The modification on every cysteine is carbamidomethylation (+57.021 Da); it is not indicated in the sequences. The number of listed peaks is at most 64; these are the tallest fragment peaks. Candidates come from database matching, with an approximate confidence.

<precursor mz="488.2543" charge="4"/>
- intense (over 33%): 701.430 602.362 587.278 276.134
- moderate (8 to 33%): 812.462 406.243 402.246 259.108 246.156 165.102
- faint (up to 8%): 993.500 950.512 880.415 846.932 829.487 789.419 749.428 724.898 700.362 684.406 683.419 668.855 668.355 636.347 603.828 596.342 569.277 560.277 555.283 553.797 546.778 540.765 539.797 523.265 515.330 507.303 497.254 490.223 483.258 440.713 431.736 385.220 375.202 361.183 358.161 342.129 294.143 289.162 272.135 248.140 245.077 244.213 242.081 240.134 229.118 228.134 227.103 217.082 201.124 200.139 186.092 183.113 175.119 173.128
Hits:
#1 GSLDEIEKQHLIPEDAR [99%]
Elemental formula: C83H136N24O30
Explained intensity: 20%
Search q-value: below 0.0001
Neutral mass: 1948.988 Da
Ion assignments: 175.12 [y1] | 240.13 [b3-H2O] | 246.16 [y2] | 294.14 [y5++] | 361.18 [y3] | 490.22 [y4] | 560.28 [b10-H2O++] | 569.28 [b10++] | 587.28 [y5] | 603.83 [y10++] | 668.36 [y11++] | 668.86 [y11++ 13C] | 700.36 [y6] | 724.90 [y12++] | 789.42 [y13++] | 846.93 [y14++] | 950.51 [y8]
Looks chimeric with: FQVSIINR, 2+, precursor 488.78. Ions: 276.13 [b2] | 289.16 [y2] | 375.20 [b3] | 402.25 [y3] | 515.33 [y4] | 602.36 [y5] | 701.43 [y6] | 829.49 [y7]

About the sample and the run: organism=Entamoeba histolytica HM-1:IMSS. Sample details: strain: HM-1:IMSS; material: trophozoites; genotype: HA-EhRacM overexpression; treatment: DSP crosslinking; medium: BIS medium; extract: anti-HA co-immunoprecipitation eluate. The protease used was trypsin. Instrument | Orbitrap Fusion Lumos.